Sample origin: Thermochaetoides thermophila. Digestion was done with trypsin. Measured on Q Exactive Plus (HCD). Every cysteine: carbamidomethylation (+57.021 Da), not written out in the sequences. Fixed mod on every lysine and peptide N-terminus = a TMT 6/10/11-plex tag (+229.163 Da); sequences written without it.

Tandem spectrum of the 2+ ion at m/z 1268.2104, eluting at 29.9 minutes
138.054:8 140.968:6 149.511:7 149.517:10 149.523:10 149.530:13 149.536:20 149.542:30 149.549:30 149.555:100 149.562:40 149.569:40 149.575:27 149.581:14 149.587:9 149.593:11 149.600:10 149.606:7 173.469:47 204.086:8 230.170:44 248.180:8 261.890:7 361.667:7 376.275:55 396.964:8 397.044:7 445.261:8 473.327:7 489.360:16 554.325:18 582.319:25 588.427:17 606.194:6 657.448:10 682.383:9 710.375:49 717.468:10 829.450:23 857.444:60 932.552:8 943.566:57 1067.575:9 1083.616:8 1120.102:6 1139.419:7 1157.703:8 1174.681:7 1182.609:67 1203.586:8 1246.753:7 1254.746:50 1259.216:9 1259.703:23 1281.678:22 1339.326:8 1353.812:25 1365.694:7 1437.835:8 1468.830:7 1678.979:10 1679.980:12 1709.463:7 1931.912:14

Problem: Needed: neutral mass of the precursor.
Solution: It comes to 2534.406 Da, via (m/z − 1.00728) × 2.

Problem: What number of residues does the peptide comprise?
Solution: Number of residues: 19.

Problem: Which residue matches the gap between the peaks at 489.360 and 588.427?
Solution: The gap amounts to 99.067; the matching residue is valine (V) at residue mass 99.068.

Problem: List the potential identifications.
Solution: TGGHQFPIDVPLTPEEVLK
Assignment confidence: almost certain, 99%

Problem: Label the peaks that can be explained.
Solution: 230.170 cleaved tag, 376.275 y1, 445.261 b3, 489.360 y2, 554.325 a4, 582.319 b4, 588.427 y3, 682.383 a5, 710.375 b5, 717.468 y4, 829.450 a6, 857.444 b6, 943.566 y6, 1067.575 b8, 1157.703 y8, 1182.609 b9, 1254.746 y9, 1259.216 precursor-H2O++, 1259.703 precursor-NH3++, 1281.678 b10, 1353.812 y10, 1468.830 y11, 1678.979 y13, 1679.980 y13 M+1